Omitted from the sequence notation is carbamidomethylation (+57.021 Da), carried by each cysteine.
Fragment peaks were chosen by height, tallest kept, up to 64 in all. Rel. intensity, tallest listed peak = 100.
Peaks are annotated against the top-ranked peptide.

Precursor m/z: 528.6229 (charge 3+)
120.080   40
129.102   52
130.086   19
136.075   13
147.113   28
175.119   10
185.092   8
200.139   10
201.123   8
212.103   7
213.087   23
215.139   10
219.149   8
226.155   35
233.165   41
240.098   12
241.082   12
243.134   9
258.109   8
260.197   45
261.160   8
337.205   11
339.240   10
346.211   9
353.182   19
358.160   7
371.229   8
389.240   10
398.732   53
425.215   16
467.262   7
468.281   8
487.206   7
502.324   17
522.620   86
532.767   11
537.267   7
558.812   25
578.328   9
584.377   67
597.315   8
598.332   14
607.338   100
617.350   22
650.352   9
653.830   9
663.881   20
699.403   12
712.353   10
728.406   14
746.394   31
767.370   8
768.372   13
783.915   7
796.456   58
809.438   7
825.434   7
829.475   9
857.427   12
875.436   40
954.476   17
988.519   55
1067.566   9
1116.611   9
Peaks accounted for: 147.113 y1 +K; 260.197 y2 +L; 389.240 y3 +E; 502.324 y4 +L; 617.350 y5 +D; 746.394 y6 +E; 875.436 y7 +E; 988.519 y8 +L; 1116.611 y9 +K; 558.812 y9^2; 607.338 y10^2 +P; 663.881 y11^2 +L; 728.406 y12^2 +E; 258.109 b2 +QE; 129.102 y1-H2O; 130.086 y1-NH3; 371.229 y3-H2O; 857.427 y7-H2O; 598.332 y10-H2O^2; 240.098 b2-H2O; 241.082 b2-NH3; 353.182 b3-H2O; 578.328 b5-H2O; 346.211 b6-H2O^2; 532.767 b9-H2O^2; 653.830 b11-H2O^2; 522.620 parent-H2O^3; 215.139 internal EL-CO; 226.155 internal PK; 243.134 internal EL; 339.240 internal LPK; 358.160 internal EDL; 468.281 internal ELPK; 487.206 internal LEED; 712.353 internal PKLEED
Sequence: QELPKLEEDLELK 0.99
Molecular formula: C70H118N16O25
Theoretical neutral mass: 1582.8454 Da
Precursor error: +0.9 ppm
Intensity explained: 61%
Backbone bonds with an ion: 12 of 12
Protein's organism: Pisum sativum
Neutral mass: 1582.847 Da

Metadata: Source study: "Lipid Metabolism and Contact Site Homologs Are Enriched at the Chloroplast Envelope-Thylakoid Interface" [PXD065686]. The sample material stems from Lathyrus oleraceus. Pea chloroplasts were lysed, and membranes were separated on discontinuous then continuous sucrose gradients. Fractions were TCA-precipitated, gel-loaded and digested in-gel with trypsin. Peptides were run by nano-LC-MS/MS on a CSH C18 column with an Orbitrap Eclipse and searched with Mascot. Experimental condition: material: chloroplast membrane fraction; extract: sucrose gradient membrane fraction, in-gel tryptic digest. The protein sample was treated with trypsin for digestion. Run on Orbitrap Eclipse.